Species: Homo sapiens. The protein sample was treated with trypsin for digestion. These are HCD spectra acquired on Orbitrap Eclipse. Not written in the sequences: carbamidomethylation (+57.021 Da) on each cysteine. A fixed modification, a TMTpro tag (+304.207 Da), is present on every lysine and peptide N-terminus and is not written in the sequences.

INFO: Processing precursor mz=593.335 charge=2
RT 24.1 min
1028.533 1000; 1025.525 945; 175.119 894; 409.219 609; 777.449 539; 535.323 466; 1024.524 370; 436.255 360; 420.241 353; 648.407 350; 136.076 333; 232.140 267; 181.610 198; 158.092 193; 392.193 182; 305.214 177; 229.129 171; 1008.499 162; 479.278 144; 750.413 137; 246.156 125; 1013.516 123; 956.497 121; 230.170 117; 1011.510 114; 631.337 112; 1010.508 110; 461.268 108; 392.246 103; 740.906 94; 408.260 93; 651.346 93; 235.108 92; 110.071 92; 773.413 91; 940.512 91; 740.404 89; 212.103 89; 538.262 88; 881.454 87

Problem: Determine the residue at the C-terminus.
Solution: That is arginine (R).

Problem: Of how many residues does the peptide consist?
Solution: 7 residues in total.

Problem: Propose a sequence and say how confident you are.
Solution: MVIEYAR
Match probability: 99%
Other possibilities: none

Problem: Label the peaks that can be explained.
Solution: y1+ at 175.12, y3+ at 409.22, b4+ at 777.45, b2+ at 535.32, b1+ at 436.26, b3+ at 648.41, imm(Y) at 136.08, y1-NH3+ at 158.09, y3-NH3+ at 392.19, tag ion at 305.21, y2-NH3+ at 229.13, y6+ at 750.41, y2+ at 246.16, a1+ at 408.26, y5+ at 651.35, int. YA at 235.11, b5+ at 940.51, y4+ at 538.26

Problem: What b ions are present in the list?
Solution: b1, b2, b3, b4 and b5.

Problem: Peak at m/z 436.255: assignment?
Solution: The m/z 436.255 peak is b1+, meaning the first residue (M), charge 1+.

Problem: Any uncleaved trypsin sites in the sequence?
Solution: None present.